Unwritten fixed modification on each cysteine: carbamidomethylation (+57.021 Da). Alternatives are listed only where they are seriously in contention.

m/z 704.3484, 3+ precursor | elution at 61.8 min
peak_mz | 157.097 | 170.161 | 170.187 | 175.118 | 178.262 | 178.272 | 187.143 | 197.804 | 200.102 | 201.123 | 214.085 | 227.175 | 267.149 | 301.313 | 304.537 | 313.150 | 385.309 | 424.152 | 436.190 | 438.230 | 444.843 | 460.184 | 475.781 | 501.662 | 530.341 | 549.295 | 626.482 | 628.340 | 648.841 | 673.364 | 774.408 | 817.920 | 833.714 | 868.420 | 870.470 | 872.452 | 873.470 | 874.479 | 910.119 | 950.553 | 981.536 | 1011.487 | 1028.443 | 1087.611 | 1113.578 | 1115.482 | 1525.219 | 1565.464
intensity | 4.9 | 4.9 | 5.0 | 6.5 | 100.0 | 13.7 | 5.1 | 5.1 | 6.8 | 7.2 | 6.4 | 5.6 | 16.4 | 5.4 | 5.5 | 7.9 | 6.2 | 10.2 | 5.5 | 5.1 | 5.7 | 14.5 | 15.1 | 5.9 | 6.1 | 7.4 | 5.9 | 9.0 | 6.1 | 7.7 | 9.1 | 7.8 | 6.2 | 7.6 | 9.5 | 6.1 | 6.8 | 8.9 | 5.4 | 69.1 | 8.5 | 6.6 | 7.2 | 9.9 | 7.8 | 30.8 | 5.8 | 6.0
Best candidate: M[Oxidation]TDIM[Oxidation]TEGITIVEDINKR, high
Chemical formula: C87H151N23O33S2
Precursor mass error: -2.5 ppm
Intensity explained: 12%
Bond coverage: 7 of 17
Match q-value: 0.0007
Protein: Syntaxin-binding protein 1 (STXBP1, A0A096P203)
Residues the ladder does not order: M1-D3, M5-I9, T10-I11, E13-D14, I15-K17
Peak assignments: 175.118 y1, 530.341 y4, 628.340 y5-NH3, 774.408 y6, 817.920 y14^2, 873.470 y7, 874.479 y15^2, 1087.611 y9

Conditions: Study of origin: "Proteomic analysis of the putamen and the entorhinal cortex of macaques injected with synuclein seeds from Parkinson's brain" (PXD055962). Conditions of this sample: organism: Papio (baboon). Protease: trypsin. Precursors were fragmented using HCD; instrument: Orbitrap Fusion Lumos.